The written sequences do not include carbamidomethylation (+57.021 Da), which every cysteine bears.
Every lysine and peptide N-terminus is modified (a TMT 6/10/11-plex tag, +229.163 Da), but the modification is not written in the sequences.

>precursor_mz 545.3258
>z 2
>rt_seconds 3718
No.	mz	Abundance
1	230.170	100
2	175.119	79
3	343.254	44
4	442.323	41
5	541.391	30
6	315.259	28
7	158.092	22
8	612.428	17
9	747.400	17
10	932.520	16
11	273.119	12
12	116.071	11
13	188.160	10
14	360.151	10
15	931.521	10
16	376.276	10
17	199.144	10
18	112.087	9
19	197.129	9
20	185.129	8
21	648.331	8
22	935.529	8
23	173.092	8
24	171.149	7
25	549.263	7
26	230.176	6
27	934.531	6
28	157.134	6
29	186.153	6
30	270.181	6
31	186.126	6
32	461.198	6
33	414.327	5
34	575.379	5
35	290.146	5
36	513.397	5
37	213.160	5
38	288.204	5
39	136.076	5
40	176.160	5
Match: IVVATSDR
Match probability: 0.99
Formula: C44[13C]4H85N12[15N]O15 | Monoisotopic mass: 1088.6393 Da | Share of listed intensity explained: 78% | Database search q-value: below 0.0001 | From protein: Mitotic checkpoint control protein (Bub3, O76523) | Residues: 150-157 | Neutral mass: 1088.637 Da | Order taken from the database: T5-S6
Ion assignments: whole tag (230.170), y1 (175.119), b1 (343.254), b2 (442.323), b3 (541.391), a1 (315.259), y1-NH3 (158.092), b4 (612.428), y7 (747.400), y2-NH3 (273.119), y3-NH3 (360.151), int. VV (199.144), R-NH3 immonium (112.087), y6 (648.331), int. AT (173.092), int. VV-CO (171.149), y5 (549.263), int. VVA (270.181), y4-NH3 (461.198), a2 (414.327), y2 (290.146), a3 (513.397)

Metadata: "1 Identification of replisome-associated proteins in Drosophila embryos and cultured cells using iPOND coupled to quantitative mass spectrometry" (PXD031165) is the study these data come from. The sample under study is from Drosophila melanogaster. Sample details: material: whole embryos; time: 3-5 h after egg laying (post-MZT); extract: iPOND streptavidin pull-down of EdU-labelled nascent chromatin; multiplexed conditions: EdU pulse and thymidine chase replicates. Proteins were cut into peptides with trypsin. Fragmentation was done with HCD.